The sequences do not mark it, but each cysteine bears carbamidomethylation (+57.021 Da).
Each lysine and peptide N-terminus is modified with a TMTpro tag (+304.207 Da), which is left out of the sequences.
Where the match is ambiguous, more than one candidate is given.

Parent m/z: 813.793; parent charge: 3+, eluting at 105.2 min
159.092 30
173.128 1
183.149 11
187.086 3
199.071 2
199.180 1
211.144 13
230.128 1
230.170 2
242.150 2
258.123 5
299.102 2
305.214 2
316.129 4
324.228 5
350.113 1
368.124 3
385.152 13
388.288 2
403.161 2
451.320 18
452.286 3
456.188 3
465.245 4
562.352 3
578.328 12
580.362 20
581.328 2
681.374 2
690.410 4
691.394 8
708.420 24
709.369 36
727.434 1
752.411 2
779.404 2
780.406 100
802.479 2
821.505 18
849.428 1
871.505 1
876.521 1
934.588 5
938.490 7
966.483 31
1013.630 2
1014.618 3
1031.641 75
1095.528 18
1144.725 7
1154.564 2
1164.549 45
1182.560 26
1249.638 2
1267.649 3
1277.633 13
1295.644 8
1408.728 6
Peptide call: CLMAWESIIPLLQEK
Chance of being right: 0.99
Backbone bonds with an ion: 14 of 14
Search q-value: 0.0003
Protein: Sorting nexin-30 (Snx30, A0ABK0LGZ3)
Location: 425-439
Measured neutral mass: 2438.357 Da
Residues whose order the peaks leave open: none
Interpreted peaks: W immonium 159.09, int. IP-CO 183.15, int. IP 211.14, int. AW-CO 230.13, int. LQ 242.15, int. AW 258.12, intact tag 305.21, int. WE 316.13, int. IIP 324.23, int. WES-H2O 385.15, int. WES 403.16, y1 451.32, int. PLLQ 452.29, b1 465.25, y2-H2O 562.35, b2 578.33, y2 580.36, int. PLLQE 581.33, a3 681.37, y3-H2O 690.41, y3-NH3 691.39, y3 708.42, b3 709.37, a4 752.41, b4 780.41, y4 821.51, y5 934.59, a5 938.49, b5 966.48, y6-H2O 1013.63, y6-NH3 1014.62, y6 1031.64, b6 1095.53, y7 1144.73, a7 1154.56, b7-H2O 1164.55, b7 1182.56, a8 1267.65, b8-H2O 1277.63, b8 1295.64, b9 1408.73

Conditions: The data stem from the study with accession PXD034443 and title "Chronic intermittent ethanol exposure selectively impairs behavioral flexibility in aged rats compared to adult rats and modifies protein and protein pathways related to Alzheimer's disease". The material is from Rattus norvegicus. Recorded for this sample: material: hippocampus; time: young adult (8 weeks old at start); tmt mix: ethanol gavage and water gavage rats; fraction: 18. Proteolysis: trypsin. Note that the instrument was Q Exactive HF.